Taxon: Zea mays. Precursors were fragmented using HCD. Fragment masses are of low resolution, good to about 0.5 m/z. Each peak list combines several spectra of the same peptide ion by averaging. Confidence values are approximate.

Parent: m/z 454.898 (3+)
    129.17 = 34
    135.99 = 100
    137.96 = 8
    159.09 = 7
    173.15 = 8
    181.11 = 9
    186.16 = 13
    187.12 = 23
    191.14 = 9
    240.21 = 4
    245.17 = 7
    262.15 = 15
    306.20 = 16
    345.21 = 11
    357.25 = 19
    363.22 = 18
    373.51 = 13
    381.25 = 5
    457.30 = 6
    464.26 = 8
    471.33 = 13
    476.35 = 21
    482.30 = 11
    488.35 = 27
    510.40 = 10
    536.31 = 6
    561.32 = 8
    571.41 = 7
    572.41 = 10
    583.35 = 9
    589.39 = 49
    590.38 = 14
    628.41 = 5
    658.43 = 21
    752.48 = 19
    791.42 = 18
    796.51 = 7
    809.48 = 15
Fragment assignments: 488.35 = y4; 589.39 = y5; 752.48 = y6; 363.22 = b4; 510.40 = b5; 306.20 = b6++; 129.17 = y1-H2O; 357.25 = y3-NH3; 471.33 = y4-NH3; 571.41 = y5-H2O; 572.41 = y5-NH3; 345.21 = b4-H2O; 482.30 = a5; 135.99 = immonium Y; 590.38 = y5 isotope
Match: GPAHFTYTNQVK, 99%
PTMs: none
Calculated monoisotopic mass: 1361.6728 Da
Bond coverage: 5 of 11